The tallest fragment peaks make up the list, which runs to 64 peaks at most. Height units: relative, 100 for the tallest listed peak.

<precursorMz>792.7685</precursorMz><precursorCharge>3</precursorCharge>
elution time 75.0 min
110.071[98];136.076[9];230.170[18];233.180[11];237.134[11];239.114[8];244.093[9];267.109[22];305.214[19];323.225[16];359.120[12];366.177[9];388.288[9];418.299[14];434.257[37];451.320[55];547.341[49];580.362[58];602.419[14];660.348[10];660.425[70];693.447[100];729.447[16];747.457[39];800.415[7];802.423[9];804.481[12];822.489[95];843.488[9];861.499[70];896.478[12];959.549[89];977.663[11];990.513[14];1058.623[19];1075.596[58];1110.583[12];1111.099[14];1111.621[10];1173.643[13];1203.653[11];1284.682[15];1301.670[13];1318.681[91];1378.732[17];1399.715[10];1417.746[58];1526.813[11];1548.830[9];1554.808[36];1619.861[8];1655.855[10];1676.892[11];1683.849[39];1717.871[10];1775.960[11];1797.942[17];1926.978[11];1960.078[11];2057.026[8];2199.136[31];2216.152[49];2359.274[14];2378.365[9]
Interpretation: [TMTpro]-ELLSNVDQDVHELEK[TMTpro]
P(correct): 0.99
Chemical formula: C91[13C]14H172N22[15N]4O35 | Mass error: +0.3 ppm | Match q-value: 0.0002 | Neutral mass: 2375.284 Da | Stretches of unproven order: V6-D7
Labelled peaks:
110.071[98] [imm H];136.076[9] [?];230.170[18] [?];233.180[11] [?];237.134[11] [int VH];239.114[8] [int HE-28];244.093[9] [int DQ];267.109[22] [int HE];305.214[19] [cleaved tag];323.225[16] [?];359.120[12] [int DQD];366.177[9] [int VHE];388.288[9] [?];418.299[14] [?];434.257[37] [b1];451.320[55] [y1];547.341[49] [b2];580.362[58] [y2];602.419[14] [?];660.348[10] [?];660.425[70] [b3];693.447[100] [y3];729.447[16] [b4-18];747.457[39] [b4];800.415[7] [?];802.423[9] [?];804.481[12] [y4-18];822.489[95] [y4];843.488[9] [b5-18];861.499[70] [b5];896.478[12] [?];959.549[89] [y5];977.663[11] [?];990.513[14] [?];1058.623[19] [y6];1075.596[58] [b7];1110.583[12] [?];1111.099[14] [?];1111.621[10] [?];1173.643[13] [y7];1203.653[11] [b8];1284.682[15] [y8-17];1301.670[13] [?];1318.681[91] [b9];1378.732[17] [?];1399.715[10] [?];1417.746[58] [b10];1526.813[11] [a11];1548.830[9] [?];1554.808[36] [b11];1619.861[8] [?];1655.855[10] [a12];1676.892[11] [?];1683.849[39] [b12];1717.871[10] [?];1775.960[11] [?];1797.942[17] [?];1926.978[11] [?];1960.078[11] [?];2057.026[8] [?];2199.136[31] [?];2216.152[49] [?];2359.274[14] [?];2378.365[9] [?]

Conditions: The sample was prepared from Rattus norvegicus. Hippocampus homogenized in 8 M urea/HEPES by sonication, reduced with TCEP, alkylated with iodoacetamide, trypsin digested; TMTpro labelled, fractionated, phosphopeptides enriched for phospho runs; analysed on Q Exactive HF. The sample: material: hippocampus; time: aged (70 weeks old at start); tmt mix: ethanol gavage and water gavage rats; fraction: 17. The proteins were cleaved with trypsin. The instrument in this experiment was Q Exactive HF.